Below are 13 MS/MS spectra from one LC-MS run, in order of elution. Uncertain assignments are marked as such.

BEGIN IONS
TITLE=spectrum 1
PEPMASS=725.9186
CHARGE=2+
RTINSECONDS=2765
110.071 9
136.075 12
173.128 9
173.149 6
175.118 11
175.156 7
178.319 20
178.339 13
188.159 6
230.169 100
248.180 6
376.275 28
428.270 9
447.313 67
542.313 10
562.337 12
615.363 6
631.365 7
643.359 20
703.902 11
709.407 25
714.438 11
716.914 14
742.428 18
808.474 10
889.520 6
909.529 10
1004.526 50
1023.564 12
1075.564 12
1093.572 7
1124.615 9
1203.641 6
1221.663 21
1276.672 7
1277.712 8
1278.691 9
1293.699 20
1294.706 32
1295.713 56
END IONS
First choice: (tmt)-PTNTVFDAK(tmt) (prob. 0.99)
Annotation: 230.169 intact tag; 376.275 y1; 428.270 b2; 447.313 y2; 542.313 b3; 562.337 y3; 615.363 a4; 643.359 b4; 709.407 y4; 714.438 a5; 716.914 parent-H2O^2; 742.428 b5; 808.474 y5; 909.529 y6; 1004.526 b7; 1023.564 y7; 1075.564 b8; 1124.615 y8

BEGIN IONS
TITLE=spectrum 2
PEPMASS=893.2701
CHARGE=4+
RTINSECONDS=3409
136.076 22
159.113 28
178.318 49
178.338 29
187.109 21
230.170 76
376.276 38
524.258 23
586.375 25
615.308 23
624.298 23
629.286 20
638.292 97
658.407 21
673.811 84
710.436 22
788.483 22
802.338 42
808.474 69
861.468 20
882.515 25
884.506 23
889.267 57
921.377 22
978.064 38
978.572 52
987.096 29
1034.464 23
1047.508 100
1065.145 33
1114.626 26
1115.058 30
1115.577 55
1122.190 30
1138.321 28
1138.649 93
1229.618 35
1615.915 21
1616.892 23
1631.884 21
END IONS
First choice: VK(tmt)ETTYYDVLGVK(tmt)PNATQEELK(tmt)K(tmt) (prob. 0.90)
Annotation: 136.076 imm. Y; 230.170 intact tag; 376.276 y1; 586.375 b3; 615.308 b8^2; 658.407 y11^3; 710.436 y13^3; 788.483 b5; 808.474 y10^2; 978.064 b13^2; 978.572 y11-NH3^2; 987.096 y11^2; 1065.145 y13^2; 1229.618 b8; 1615.915 y10

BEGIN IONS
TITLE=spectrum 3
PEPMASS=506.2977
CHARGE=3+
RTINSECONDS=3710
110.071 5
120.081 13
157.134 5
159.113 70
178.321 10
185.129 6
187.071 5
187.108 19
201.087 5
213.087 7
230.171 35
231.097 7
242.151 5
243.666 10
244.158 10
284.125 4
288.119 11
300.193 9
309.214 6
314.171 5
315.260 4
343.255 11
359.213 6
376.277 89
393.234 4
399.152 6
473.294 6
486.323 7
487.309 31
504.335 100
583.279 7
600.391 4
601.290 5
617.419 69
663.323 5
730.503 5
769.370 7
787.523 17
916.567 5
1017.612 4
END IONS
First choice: SVLAETEGILQK(tmt) (prob. 0.99)
Annotation: 157.134 int LA-CO; 159.113 a2; 185.129 int LA; 187.071 int EG; 187.108 b2; 201.087 int AE; 213.087 int ET-H2O; 230.171 intact tag; 231.097 int ET; 242.151 int LQ; 244.158 y2-NH3^2; 288.119 int TEG; 300.193 b3; 309.214 y3^2; 314.171 int LAE; 376.277 y1; 486.323 y2-H2O; 487.309 y2-NH3; 504.335 y2; 600.391 y3-NH3; 617.419 y3; 730.503 y4; 769.370 b8-H2O; 787.523 y5; 916.567 y6; 1017.612 y7

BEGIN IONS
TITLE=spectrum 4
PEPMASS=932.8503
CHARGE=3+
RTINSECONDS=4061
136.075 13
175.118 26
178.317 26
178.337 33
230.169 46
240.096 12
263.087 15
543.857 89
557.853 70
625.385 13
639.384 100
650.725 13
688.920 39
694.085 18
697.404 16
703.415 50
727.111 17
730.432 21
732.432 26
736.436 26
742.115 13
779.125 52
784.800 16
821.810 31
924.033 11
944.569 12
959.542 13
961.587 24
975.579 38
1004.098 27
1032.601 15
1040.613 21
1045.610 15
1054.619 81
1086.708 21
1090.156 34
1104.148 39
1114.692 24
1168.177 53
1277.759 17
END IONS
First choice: (tmt)-K(tmt)FLD(-h2o)GIYVSEK(tmt)GTVQQADE (prob. 0.85)
Annotation: 136.075 imm. Y; 230.169 intact tag; 263.087 y2; 557.853 b6^2; 639.384 b7^2; 688.920 b8^2; 732.432 b9^2; 975.579 b11^2; 1004.098 b12^2; 1045.610 b13-H2O^2; 1054.619 b13^2; 1086.708 a6; 1104.148 b14^2; 1114.692 b6; 1168.177 b15^2; 1277.759 b7

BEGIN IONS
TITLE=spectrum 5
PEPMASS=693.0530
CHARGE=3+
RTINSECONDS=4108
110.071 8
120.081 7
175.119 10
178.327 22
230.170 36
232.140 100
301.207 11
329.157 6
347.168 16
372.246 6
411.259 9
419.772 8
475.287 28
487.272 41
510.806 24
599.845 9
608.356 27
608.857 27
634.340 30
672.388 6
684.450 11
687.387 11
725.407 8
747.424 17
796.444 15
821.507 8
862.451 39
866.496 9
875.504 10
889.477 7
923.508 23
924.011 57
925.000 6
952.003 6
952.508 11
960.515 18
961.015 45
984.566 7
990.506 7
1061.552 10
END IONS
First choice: (tmt)-AADFIDQALAQK(tmt)N(deam)GR (prob. 0.99)
Annotation: 120.081 imm. F; 175.119 y1; 230.170 intact tag; 232.140 y2; 301.207 b1; 329.157 y3-H2O; 347.168 y3; 372.246 b2; 487.272 b3; 599.845 y9-NH3^2; 608.356 y9^2; 608.857 y9^2 M+1; 634.340 b4; 672.388 int AQK(tmt)N(deam); 747.424 b5; 862.451 b6; 923.508 b13^2; 990.506 b7; 1061.552 b8

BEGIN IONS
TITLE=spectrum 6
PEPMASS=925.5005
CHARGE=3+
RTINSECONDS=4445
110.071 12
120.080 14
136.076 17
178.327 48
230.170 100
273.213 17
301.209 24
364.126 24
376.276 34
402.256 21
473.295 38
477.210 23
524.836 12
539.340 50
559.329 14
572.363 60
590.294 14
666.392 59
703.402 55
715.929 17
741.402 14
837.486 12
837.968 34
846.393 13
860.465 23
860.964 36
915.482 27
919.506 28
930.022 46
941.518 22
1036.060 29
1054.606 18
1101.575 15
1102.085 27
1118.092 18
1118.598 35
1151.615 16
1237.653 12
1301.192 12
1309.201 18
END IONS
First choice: (tmt)-ATAVMPDGQ(deam)FK(tmt)DISLSDYK(tmt) (prob. 0.60); or (tmt)-ATAVMPDGQFK(tmt)DISLSDYK(tmt) isolated at M+1 (prob. 0.35)
Annotation, assuming the first: 120.080 imm. F; 136.076 imm. Y; 230.170 intact tag; 273.213 a1; 301.209 b1; 376.276 y1; 402.256 b2; 473.295 b3; 539.340 y2; 572.363 b4; 703.402 b5; 741.402 y4; 837.486 y10^2; 860.964 b12^2; 915.482 b7; 919.506 parent-H2O^3; 941.518 y6; 1054.606 y7; 1102.085 y15^2; 1118.598 b17^2; 1151.615 y16^2; 1237.653 y18^2

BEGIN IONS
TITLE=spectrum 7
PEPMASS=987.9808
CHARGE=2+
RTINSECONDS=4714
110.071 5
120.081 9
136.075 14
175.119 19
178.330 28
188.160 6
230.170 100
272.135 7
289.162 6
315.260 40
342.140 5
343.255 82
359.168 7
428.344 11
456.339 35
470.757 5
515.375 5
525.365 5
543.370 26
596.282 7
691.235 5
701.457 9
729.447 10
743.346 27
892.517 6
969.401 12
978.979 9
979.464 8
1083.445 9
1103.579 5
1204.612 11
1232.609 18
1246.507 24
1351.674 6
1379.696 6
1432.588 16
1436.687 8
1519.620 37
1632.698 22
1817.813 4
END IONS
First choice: (tmt)-LISWYD(-h2o)NEFGYSNR (prob. 0.90)
Annotation: 120.081 imm. F; 136.075 imm. Y; 175.119 y1; 230.170 intact tag; 272.135 y2-NH3; 289.162 y2; 315.260 a1; 343.255 b1; 359.168 y3-NH3; 428.344 a2; 456.339 b2; 515.375 a3; 525.365 b3-H2O; 543.370 b3; 596.282 y5; 701.457 a4; 729.447 b4; 743.346 y6; 892.517 b5; 969.401 y8-NH3; 978.979 parent-H2O^2; 979.464 parent-NH3^2; 1083.445 y9; 1103.579 b7; 1204.612 a8; 1232.609 b8; 1246.507 y10; 1379.696 b9; 1432.588 y11; 1436.687 b10; 1519.620 y12; 1632.698 y13

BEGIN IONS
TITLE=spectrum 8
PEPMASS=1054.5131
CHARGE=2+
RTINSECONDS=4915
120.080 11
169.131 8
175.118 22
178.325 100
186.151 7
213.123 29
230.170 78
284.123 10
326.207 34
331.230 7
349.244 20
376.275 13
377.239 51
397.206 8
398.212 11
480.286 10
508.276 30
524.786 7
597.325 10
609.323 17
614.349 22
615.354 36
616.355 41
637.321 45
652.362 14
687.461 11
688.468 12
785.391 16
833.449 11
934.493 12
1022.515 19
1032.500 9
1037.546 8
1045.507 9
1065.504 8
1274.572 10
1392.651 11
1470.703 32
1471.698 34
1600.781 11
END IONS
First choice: (tmt)-FMEPVTMQESGTFAFR isolated at M+1 (prob. 0.90)
Annotation: 120.080 imm. F; 175.118 y1; 230.170 intact tag; 349.244 a1; 377.239 b1; 480.286 a2; 508.276 b2; 609.323 a3; 637.321 b3; 785.391 y7; 833.449 b5; 934.493 b6; 1045.507 parent-NH3^2; 1274.572 y11; 1392.651 b10-NH3; 1470.703 y13; 1471.698 y13 M+1

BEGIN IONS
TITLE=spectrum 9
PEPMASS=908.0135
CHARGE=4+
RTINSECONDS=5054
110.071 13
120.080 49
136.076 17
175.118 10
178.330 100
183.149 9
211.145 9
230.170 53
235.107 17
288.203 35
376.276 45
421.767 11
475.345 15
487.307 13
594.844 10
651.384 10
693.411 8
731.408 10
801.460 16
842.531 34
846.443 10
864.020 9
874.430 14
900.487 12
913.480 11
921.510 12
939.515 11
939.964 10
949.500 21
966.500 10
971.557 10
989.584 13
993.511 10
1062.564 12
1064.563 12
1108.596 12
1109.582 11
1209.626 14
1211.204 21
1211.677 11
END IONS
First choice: DFAEK(tmt)ELFPIAAQVDK(tmt)EHLFPAAQVK(tmt) (prob. 0.90)
Annotation: 110.071 imm. H; 120.080 imm. F; 230.170 intact tag; 235.107 a2; 376.276 y1; 421.767 y6^2; 475.345 y2; 842.531 y6; 989.584 y7; 1062.564 b7; 1209.626 b8

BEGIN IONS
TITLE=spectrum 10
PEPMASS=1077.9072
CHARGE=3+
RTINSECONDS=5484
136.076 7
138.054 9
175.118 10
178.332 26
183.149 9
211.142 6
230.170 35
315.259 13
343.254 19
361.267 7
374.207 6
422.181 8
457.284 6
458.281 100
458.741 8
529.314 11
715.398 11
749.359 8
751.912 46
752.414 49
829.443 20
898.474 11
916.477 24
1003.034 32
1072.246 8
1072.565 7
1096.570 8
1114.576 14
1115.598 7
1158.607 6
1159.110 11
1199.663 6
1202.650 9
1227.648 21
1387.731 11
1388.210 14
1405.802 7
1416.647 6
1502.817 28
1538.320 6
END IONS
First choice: (tmt)-IN(deam)AWNSPTLPIYEPGLK(tmt)EVVESC(cam)R (prob. 0.99)
Annotation: 136.076 imm. Y; 175.118 y1; 183.149 int LP-CO; 211.142 int LP; 230.170 intact tag; 315.259 a1; 343.254 b1; 374.207 int PIY; 422.181 y3; 458.281 b2; 529.314 b3; 715.398 b4; 749.359 y6; 751.912 y11^2; 752.414 y11^2 M+1; 829.443 b5; 898.474 b6-H2O; 916.477 b6; 1003.034 y15^2; 1072.246 parent-NH3^3; 1096.570 b8-H2O; 1114.576 b8; 1158.607 y18^2; 1159.110 y18^2 M+1; 1199.663 a9; 1227.648 b9; 1387.731 y22^2; 1502.817 y11

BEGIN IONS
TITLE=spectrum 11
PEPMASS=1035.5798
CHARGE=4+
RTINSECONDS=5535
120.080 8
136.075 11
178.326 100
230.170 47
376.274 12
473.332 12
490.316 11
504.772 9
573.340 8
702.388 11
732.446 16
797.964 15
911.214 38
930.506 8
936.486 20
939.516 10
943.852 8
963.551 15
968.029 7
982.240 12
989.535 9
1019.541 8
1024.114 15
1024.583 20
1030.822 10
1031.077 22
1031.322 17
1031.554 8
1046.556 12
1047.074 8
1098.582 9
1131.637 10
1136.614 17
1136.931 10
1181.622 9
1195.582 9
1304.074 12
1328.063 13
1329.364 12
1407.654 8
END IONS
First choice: (tmt)-TIEEYAVC(cam)PDLK(tmt)VDLGVLGK(tmt)QQFDLENK(tmt) isolated at M+1 (prob. 0.90)
Annotation: 120.080 imm. F; 136.075 imm. Y; 230.170 intact tag; 376.274 y1; 490.316 y2; 573.340 b3; 702.388 b4; 732.446 y4; 911.214 y18^3; 930.506 b12-H2O^2; 936.486 b6; 939.516 b12^2; 963.551 b20^3; 1024.114 y14^2; 1030.822 parent-H2O^4; 1031.077 parent-NH3^4; 1031.322 parent-NH3^4 M+1; 1046.556 b14^2; 1195.582 b8; 1407.654 b10

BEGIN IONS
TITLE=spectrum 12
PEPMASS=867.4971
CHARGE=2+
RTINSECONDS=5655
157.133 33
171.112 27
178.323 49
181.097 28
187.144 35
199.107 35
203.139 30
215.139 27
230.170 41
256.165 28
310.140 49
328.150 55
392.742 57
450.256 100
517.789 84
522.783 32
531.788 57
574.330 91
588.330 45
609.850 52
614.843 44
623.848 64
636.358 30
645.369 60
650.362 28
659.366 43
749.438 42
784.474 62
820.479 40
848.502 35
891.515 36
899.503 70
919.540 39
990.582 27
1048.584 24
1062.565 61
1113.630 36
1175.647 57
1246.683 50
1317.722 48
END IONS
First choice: LTPTEVK(tmt)DYLAAIA (prob. 0.60)
Annotation: 187.144 a2; 203.139 y2; 215.139 b2; 230.170 intact tag; 256.165 y3-H2O; 1113.630 b8

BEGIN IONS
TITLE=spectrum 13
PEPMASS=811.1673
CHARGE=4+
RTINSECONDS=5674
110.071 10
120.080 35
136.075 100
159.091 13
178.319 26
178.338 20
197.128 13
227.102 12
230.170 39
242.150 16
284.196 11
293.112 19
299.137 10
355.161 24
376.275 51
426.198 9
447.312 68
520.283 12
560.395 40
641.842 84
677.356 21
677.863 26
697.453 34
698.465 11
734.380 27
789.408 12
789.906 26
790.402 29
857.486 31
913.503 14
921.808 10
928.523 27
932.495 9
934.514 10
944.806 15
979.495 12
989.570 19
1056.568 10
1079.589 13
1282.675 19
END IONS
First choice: LGLALNYSVFYYEIQNAPEQAC(cam)HLAK(tmt) (prob. 0.90)
Annotation: 110.071 imm. H; 120.080 imm. F; 136.075 imm. Y; 227.102 int PE; 230.170 intact tag; 242.150 int IQ; 284.196 b3; 293.112 int YE; 355.161 int PEQ; 376.275 y1; 426.198 int APEQ; 447.312 y2; 520.283 y7-NH3^2; 560.395 y3; 641.842 y9^2; 677.356 y10^2; 677.863 y10^2 M+1; 697.453 y4; 734.380 y11^2; 789.408 y12-H2O^2; 857.486 y5; 928.523 y6; 1282.675 y9

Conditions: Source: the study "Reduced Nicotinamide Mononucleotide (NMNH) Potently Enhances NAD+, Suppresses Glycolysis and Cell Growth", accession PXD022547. Sample origin: Homo sapiens. The sample: material: cultured cells. Proteins were proteolysed with trypsin. Setup: Orbitrap Fusion Lumos, HCD.